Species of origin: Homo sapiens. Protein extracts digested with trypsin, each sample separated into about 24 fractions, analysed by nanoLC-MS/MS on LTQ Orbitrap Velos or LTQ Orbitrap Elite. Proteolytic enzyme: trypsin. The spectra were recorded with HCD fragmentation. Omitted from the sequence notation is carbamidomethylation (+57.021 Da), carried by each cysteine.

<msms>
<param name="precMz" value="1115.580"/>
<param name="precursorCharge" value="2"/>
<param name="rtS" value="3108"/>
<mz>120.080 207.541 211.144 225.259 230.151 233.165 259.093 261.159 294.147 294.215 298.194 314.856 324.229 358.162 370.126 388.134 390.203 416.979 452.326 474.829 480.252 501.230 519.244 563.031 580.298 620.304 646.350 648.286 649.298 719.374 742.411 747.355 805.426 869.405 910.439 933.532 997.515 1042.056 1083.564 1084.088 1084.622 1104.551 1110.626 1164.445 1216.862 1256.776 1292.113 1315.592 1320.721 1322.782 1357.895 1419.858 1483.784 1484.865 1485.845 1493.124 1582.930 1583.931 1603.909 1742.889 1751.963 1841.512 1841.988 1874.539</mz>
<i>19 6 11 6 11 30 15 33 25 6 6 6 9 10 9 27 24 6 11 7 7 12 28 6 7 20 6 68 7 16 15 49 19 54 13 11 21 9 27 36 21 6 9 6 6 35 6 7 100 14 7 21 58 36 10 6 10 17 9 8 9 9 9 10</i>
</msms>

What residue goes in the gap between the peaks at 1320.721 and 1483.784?
Peak-to-peak difference 163.063; matches tyrosine (Y), residue mass 163.063.

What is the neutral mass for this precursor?
M = (m/z − 1.00728) × 2 = 2229.145 Da.

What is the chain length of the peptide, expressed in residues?
18 residues long.

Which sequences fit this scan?
FLEEEVYPLLKPYESVM(+15.99)K [probable, 90%]

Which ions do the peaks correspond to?
- y2, 294.147
- y4, 480.252
- y7, 869.405
- y11, 1320.721
- y12, 1483.784
- b2, 261.159
- b3, 390.203
- b4, 519.244
- b5, 648.286
- b6, 747.355
- y2-CH4SO, 230.151
- b4-H2O, 501.230
- a2, 233.165
- parent-CH4SO++, 1083.564
- int(PL), 211.144
- int(EE), 259.093
- int(PLL), 324.229
- int(EEV), 358.162
- int(EEE-H2O), 370.126
- int(EEE), 388.134
- int(PLLK), 452.326
- imm F, 120.080

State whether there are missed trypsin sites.
The peptide contains none.

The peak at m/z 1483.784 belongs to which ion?
m/z 1483.784: y12, the last 12 residues (YPLLKPYESVMK), charge 1+.

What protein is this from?
Adenylosuccinate lyase (ADSL, P30566), residues 460 to 477.

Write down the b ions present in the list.
b2, b3, b4, b5 and b6.